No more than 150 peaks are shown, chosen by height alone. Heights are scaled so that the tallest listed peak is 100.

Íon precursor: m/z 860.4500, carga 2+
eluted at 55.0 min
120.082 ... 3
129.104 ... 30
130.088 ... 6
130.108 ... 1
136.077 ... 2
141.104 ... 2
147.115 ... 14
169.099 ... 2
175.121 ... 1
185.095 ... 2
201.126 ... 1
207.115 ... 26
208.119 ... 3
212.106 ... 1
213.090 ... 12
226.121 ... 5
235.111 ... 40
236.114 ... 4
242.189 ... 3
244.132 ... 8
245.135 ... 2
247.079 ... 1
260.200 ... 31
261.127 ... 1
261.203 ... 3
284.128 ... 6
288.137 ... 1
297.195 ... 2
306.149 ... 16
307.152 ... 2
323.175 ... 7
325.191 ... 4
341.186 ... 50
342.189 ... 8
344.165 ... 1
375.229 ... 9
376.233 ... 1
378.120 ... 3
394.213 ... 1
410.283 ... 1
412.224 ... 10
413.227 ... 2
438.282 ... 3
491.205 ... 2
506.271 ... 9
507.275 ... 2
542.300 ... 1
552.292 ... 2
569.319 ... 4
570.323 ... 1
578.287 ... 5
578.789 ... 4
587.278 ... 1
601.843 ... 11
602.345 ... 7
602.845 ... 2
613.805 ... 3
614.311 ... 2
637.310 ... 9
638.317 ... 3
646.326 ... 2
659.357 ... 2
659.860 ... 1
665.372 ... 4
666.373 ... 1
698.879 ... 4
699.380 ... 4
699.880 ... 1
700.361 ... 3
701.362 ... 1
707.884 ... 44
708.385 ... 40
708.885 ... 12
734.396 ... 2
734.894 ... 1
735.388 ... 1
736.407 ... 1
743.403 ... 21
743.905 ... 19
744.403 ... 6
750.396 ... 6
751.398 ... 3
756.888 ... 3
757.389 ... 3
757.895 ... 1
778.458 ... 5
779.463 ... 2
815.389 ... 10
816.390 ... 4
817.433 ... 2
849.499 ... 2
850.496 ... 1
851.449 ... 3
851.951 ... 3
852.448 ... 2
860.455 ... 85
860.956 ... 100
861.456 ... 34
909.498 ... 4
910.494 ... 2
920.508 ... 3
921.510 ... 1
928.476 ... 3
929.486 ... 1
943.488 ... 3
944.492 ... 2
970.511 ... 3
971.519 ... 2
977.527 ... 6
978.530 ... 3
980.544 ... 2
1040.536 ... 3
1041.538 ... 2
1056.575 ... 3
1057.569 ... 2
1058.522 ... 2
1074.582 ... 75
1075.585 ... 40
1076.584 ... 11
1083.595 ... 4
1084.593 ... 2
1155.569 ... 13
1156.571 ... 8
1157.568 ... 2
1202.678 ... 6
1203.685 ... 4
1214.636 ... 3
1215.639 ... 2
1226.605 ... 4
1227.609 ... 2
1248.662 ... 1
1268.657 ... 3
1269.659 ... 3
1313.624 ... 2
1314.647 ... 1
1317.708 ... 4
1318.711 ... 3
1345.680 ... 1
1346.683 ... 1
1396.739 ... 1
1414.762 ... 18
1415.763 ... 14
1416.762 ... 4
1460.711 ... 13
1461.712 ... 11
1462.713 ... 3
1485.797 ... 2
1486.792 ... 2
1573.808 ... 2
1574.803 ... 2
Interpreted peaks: 147.115 [y1], 260.200 [y2], 375.229 [y3], 506.271 [y4], 637.310 [y5], 750.396 [y6], 920.508 [y8], 977.527 [y9], 1074.582 [y10], 1202.678 [y11], 601.843 [y11++], 1317.708 [y12], 659.357 [y12++], 1414.762 [y13], 707.884 [y13++], 1485.797 [y14], 743.403 [y14++], 235.111 [b2], 306.149 [b3], 646.326 [b6], 970.511 [b10], 1083.595 [b11], 542.300 [b11++], 1214.636 [b12], 1345.680 [b13], 1460.711 [b14], 1573.808 [b15], 129.104 [y1-H2O], 130.088 [y1-NH3], 242.189 [y2-H2O], 1056.575 [y10-H2O], 1396.739 [y13-H2O], 698.879 [y13-H2O++], 734.396 [y14-H2O++], 288.137 [b3-H2O], 207.115 [a2], 851.449 [prec-H2O++], 860.455 [prec++], 141.104 [AP-CO internal], 169.099 [AP internal], 185.095 [PD-CO internal], 212.106 [PGG internal], 213.090 [PD internal], 244.132 [DK internal], 245.135 [LM internal], 247.079 [MD internal], 284.128 [APD internal], 325.191 [PGGI internal], 341.186 [PDK internal], 378.120 [MMD internal], 412.224 [APDK internal], 491.205 [LMMD internal], 569.319 [PGGILM internal], 120.082 [immonium F], 130.108 [y1-H2O M+1], 208.119 [a2 M+1], 236.114 [b2 M+1], 261.203 [y2 M+1], 307.152 [b3 M+1], 342.189 [PDK internal M+1], 376.233 [y3 M+1], 413.227 [APDK internal M+1], 507.275 [y4 M+1], 570.323 [PGGILM internal M+1], 602.345 [y11++ M+1], 602.845 [y11++ M+2], 638.317 [y5 M+1], 659.860 [y12++ M+1], 699.380 [y13-H2O++ M+1], 699.880 [y13-H2O++ M+2], 708.385 [y13++ M+1], 708.885 [y13++ M+2], 734.894 [y14-H2O++ M+1], 743.905 [y14++ M+1], 744.403 [y14++ M+2], 751.398 [y6 M+1], 851.951 [prec-H2O++ M+1], 852.448 [prec-H2O++ M+2], 860.956 [prec++ M+1], 861.456 [prec++ M+2], 921.510 [y8 M+1], 971.519 [b10 M+1], 978.530 [y9 M+1], 1075.585 [y10 M+1], 1076.584 [y10 M+2], 1084.593 [b11 M+1], 1203.685 [y11 M+1], 1215.639 [b12 M+1], 1318.711 [y12 M+1], 1346.683 [b13 M+1], 1415.763 [y13 M+1], 1416.762 [y13 M+2], 1461.712 [b14 M+1], 1462.713 [b14 M+2], 1486.792 [y14 M+1], 1574.803 [b15 M+1]
What it could be:
  SFAPDKPGGILMMDLK, probability 99%
Elemental formula: C77H126N18O22S2
Error: +6.9 ppm
Backbone bonds with an ion: 13 of 15
Neutral mass: 1718.885 Da
Order not shown by the fragments: S1-F2, G9-I10

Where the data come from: The sample was taken from Homo sapiens. Fragmented by HCD.